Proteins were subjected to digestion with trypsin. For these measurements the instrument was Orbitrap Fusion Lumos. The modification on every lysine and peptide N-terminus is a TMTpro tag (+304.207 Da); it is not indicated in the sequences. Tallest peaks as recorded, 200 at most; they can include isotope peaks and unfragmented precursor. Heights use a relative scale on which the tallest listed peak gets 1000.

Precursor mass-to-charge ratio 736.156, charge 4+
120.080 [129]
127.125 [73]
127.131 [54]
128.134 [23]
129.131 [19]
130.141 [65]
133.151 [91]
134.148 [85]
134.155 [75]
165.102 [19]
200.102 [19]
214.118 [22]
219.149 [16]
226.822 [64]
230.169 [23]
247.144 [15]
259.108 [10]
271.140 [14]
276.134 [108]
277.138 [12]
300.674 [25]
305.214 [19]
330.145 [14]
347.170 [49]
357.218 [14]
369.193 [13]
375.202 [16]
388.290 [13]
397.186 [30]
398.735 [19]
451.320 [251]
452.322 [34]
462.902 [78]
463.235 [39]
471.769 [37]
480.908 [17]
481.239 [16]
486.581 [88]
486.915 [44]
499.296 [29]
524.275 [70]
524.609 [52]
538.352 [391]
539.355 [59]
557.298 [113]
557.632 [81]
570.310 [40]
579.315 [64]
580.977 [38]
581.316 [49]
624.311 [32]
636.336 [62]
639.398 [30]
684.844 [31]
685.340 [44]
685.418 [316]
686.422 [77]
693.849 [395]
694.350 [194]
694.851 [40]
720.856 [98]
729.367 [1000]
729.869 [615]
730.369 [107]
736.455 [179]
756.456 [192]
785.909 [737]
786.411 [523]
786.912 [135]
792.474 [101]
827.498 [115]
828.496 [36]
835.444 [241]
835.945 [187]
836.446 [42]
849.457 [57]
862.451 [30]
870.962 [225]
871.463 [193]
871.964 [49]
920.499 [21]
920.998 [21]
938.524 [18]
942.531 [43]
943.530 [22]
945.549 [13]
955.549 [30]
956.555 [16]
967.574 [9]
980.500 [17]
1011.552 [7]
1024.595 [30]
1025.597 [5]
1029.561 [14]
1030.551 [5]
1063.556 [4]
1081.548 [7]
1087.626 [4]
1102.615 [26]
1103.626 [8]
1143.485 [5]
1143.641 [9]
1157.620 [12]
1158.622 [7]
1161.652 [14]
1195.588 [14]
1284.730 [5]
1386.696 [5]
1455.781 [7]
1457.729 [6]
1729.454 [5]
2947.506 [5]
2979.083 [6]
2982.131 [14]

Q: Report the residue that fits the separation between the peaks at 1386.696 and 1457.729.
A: The peaks are 71.033 apart, matching alanine (A) with residue mass 71.037.

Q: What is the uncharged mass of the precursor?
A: 2940.595 Da, which is the difference m/z − 1.00728 multiplied by 4.

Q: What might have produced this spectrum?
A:
1. GHTLTQSQNDALVAVFQAAFSK, probability 99%

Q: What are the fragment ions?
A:
* 120.080 = immonium F
* 127.125 = tag reporter
* 127.131 = tag reporter
* 128.134 = tag reporter
* 129.131 = tag reporter
* 130.141 = tag reporter
* 133.151 = tag reporter
* 134.148 = tag reporter
* 134.155 = tag reporter
* 200.102 = int QA
* 219.149 = int VF-CO
* 247.144 = int VF
* 271.140 = int QAA
* 276.134 = int FQ
* 277.138 = int FQ M+1
* 300.674 = b3²⁺
* 305.214 = cleaved tag
* 347.170 = int FQA
* 357.218 = b4²⁺
* 375.202 = int VFQ
* 398.735 = b5-H2O²⁺
* 451.320 = y1
* 452.322 = y1 M+1
* 471.769 = b6²⁺
* 499.296 = b2
* 538.352 = y2
* 539.355 = y2 M+1
* 570.310 = b8-H2O²⁺
* 579.315 = b8²⁺
* 636.336 = b9²⁺
* 684.844 = b10-H2O²⁺
* 685.340 = b10-NH3²⁺
* 685.418 = y3
* 686.422 = y3 M+1
* 693.849 = b10²⁺
* 694.350 = b10²⁺ M+1
* 694.851 = b10²⁺ M+2
* 720.856 = b11-NH3²⁺
* 729.367 = b11²⁺
* 729.869 = b11²⁺ M+1
* 730.369 = b11²⁺ M+2
* 756.456 = y4
* 785.909 = b12²⁺
* 786.411 = b12²⁺ M+1
* 786.912 = b12²⁺ M+2
* 827.498 = y5
* 828.496 = y5 M+1
* 835.444 = b13²⁺
* 835.945 = b13²⁺ M+1
* 836.446 = b13²⁺ M+2
* 862.451 = b14-NH3²⁺
* 870.962 = b14²⁺
* 871.463 = b14²⁺ M+1
* 871.964 = b14²⁺ M+2
* 920.499 = b15²⁺
* 920.998 = b15²⁺ M+1
* 938.524 = y6-NH3
* 942.531 = b6
* 943.530 = b6 M+1
* 955.549 = y6
* 956.555 = y6 M+1
* 1011.552 = b7-H2O
* 1029.561 = b7
* 1102.615 = y7
* 1103.626 = y7 M+1
* 1157.620 = b8
* 1158.622 = b8 M+1
* 1386.696 = b10
* 1457.729 = b11

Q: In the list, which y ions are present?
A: y1, y2, y3, y4, y5, y6 and y7.

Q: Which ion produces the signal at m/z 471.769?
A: m/z 471.769, ion b6²⁺, the first 6 residues (GHTLTQ), charge 2+.

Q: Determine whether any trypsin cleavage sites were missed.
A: No.

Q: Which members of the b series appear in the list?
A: b2, b3, b4, b6, b7, b8, b9, b10, b11, b12, b13, b14 and b15.